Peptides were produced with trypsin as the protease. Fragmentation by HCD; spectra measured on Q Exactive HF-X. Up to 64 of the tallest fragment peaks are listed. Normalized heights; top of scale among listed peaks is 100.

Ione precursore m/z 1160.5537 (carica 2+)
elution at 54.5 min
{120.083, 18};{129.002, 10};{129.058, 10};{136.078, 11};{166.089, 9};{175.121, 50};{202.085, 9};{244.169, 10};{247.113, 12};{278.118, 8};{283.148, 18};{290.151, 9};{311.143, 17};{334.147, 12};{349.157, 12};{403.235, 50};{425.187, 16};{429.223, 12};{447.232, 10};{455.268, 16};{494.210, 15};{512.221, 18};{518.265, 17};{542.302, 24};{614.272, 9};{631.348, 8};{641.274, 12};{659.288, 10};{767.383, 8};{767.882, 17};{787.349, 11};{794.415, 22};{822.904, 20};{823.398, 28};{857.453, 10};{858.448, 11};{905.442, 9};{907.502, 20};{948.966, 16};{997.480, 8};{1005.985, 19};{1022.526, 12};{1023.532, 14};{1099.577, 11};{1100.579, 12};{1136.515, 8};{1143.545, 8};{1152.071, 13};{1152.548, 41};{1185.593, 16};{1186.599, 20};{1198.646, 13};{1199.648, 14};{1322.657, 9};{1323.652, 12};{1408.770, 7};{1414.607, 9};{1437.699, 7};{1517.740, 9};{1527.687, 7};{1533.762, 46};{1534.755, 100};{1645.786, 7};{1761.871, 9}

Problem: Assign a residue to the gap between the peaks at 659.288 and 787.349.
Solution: A difference of 128.061 is observed; it matches glutamine (Q), residue mass 128.059.

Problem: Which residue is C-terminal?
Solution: R (arginine).

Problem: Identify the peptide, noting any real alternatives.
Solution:
#1 FYNSFQPNHYDIYLDIDR, probability 0.99

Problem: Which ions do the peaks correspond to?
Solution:
120.083 F immonium
136.078 Y immonium
175.121 y1
283.148 a2
290.151 y2
311.143 b2
349.157 NSF internal
403.235 y3
425.187 b3
494.210 b4-H2O
512.221 b4
518.265 y4
631.348 y5
641.274 b5-H2O
659.288 b5
767.383 y12(2+)
787.349 b6
794.415 y6
822.904 y13-NH3(2+)
907.502 y7
1022.526 y8
1023.532 y8 isotope
1185.593 y9
1186.599 y9 isotope
1322.657 y10
1323.652 y10 isotope
1533.762 y12
Probably co-isolated: VM[Oxidation]SLLSDM[Oxidation]NVVELSEVSPNPK, 2+, precursor 1160.59. Ions: y2 244.169, b2 247.113, b3 334.147, b4 447.232, y4 455.268, y5 542.302, y8 857.453, y10 1099.577, y11 1198.646